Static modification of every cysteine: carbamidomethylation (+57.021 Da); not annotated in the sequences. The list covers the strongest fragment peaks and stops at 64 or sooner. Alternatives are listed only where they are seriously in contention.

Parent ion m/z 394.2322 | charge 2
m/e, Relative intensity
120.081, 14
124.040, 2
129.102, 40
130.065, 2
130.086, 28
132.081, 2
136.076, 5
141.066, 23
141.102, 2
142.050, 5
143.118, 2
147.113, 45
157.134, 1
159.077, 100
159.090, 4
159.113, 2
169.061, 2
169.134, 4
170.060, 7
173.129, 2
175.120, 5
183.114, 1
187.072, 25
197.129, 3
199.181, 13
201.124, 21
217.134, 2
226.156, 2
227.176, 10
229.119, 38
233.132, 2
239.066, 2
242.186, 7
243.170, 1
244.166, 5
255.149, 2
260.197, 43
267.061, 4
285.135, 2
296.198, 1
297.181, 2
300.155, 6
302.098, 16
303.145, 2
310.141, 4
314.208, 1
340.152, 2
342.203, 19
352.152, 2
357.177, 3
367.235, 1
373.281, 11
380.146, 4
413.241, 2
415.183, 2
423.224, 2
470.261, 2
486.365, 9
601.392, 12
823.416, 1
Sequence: DADLILK (confidence 0.99)
Modifications: none; Formula: C35H62N8O12; Calculated monoisotopic mass: 786.4487 Da; Precursor error: +1.4 ppm; Intensity explained: 77%; Bonds covered: 5 of 6; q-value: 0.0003; Neutral mass: 786.450 Da; Residues the ladder does not order: D1-A2
Marked peaks: y1-H2O (129.102), y1-NH3 (130.086), y1 (147.113), a2 (159.077), b2-H2O (169.061), b2 (187.072), internal LI-CO (199.181), internal DL-CO (201.124), internal LI (227.176), internal DL (229.119), y2-H2O (242.186), y2-NH3 (243.170), y2 (260.197), internal ADL (300.155), b3 (302.098), internal DLI (342.203), y3 (373.281), internal ADLI (413.241), b4 (415.183), y4 (486.365), y5 (601.392)

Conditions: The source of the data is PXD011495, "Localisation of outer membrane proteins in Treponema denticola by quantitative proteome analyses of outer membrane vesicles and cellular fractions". This sample is of Treponema denticola ATCC 35405 origin. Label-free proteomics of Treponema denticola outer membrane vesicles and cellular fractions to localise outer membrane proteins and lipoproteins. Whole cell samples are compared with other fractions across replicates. Sample conditions: strain: ATCC 35405. Proteins were subjected to digestion with trypsin. The spectra come from Q Exactive, and fragmentation was by HCD.